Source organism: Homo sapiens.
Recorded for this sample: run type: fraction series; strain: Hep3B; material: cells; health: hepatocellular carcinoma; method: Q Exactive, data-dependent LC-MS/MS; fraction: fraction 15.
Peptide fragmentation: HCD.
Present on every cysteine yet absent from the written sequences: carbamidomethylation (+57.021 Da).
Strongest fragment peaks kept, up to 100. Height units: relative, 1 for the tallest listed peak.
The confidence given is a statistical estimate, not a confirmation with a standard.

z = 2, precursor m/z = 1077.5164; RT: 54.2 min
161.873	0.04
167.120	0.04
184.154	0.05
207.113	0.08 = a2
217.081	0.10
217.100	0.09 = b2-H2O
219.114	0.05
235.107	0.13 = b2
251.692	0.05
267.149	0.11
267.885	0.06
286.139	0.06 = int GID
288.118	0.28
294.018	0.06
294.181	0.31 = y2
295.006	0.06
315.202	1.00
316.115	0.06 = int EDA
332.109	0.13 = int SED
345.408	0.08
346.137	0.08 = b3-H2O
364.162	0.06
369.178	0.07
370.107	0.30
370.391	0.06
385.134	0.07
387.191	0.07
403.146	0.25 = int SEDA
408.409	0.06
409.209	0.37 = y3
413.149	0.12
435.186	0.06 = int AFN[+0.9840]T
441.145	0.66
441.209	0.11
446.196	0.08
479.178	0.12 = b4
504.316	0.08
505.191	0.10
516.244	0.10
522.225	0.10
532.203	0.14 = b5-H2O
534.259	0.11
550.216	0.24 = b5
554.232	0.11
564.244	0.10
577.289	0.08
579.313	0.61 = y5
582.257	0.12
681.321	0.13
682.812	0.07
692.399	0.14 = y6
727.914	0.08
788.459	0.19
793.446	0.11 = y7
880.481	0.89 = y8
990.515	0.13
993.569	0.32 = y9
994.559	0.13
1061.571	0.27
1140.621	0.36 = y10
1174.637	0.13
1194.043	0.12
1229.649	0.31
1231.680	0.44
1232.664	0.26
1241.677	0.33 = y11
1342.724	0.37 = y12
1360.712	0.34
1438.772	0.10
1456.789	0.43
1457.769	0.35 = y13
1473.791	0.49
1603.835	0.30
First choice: FSEDAFN[+0.9840]TTFISTIGIDFK 0.85; FSEDAFNTTFISTIGIDFK via the M+1 peak 0.15
Deamidation and a 13C precursor both add about 1 Da.
Elemental formula: C100H144N20O33; Error: -1.0 ppm; Intensity explained: 40%; Bond coverage: 14 of 18; From protein: Ras-related protein Rab-8B (RAB8B, Q92930); Protein positions: 28-46; Observed mass: 2153.018 Da